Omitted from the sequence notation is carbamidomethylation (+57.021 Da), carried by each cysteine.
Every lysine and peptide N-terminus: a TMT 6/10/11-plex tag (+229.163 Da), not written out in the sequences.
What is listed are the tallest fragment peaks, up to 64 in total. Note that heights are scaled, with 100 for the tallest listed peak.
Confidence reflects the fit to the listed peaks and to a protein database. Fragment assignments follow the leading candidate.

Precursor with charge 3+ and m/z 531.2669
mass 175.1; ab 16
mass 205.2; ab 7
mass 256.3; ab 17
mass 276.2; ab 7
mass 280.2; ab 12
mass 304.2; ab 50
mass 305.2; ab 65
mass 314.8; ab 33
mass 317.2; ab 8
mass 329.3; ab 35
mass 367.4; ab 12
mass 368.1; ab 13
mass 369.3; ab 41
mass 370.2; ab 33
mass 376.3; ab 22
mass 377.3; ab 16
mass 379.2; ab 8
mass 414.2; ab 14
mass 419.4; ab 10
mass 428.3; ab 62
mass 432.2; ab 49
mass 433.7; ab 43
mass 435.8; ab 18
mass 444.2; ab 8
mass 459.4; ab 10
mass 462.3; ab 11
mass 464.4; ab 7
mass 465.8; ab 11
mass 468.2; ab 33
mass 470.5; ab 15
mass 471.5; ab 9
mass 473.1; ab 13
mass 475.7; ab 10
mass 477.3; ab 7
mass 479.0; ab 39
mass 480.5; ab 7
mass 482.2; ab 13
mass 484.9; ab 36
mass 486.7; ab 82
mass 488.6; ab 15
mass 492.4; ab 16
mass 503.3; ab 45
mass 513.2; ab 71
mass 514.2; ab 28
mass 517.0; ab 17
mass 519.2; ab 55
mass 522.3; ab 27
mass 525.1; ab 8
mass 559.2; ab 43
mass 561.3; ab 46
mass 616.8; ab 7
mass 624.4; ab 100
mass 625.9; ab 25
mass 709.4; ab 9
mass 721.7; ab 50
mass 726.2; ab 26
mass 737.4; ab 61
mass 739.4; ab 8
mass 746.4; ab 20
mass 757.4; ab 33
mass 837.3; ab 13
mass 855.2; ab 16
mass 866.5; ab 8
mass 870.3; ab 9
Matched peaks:
175.1 → y1
276.2 → y2
462.3 → y4
559.2 → y5
280.2 → y5 2+
726.2 → y6
855.2 → y7
428.3 → y7 2+
484.9 → y8 2+
317.2 → b1
414.2 → b2
624.4 → b4
737.4 → b5
866.5 → b6
433.7 → b6 2+
444.2 → y4-H2O
314.8 → y6-H3PO4 2+
379.2 → y7-H3PO4 2+
870.3 → y8-H3PO4
435.8 → y8-H3PO4 2+
492.4 → y9-H3PO4 2+
468.2 → b7-H3PO4 2+
517.0 → b8-H3PO4 2+ or b7 2+
709.4 → b11 2+ or a5
Putative IDs:
1. SPPLLES(ph)PDATR (99%)
Modifications: phosphorylation on S7; Precursor error: -4.3 ppm; Explained intensity: 37%; Protein's organism: Homo sapiens; Order taken from the database: P3-L4, D9-A10

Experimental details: The sample was obtained from Homo sapiens. Recorded for this sample: strain: HEK293T; material: cells; extract: phosphopeptide enrichment (Fe-NTA); fraction: 4. Protease for the digest: trypsin. The measurements used Orbitrap Fusion Lumos as the mass spectrometer and CID for fragmentation. MS2 resolution: low (0.5 m/z tolerance).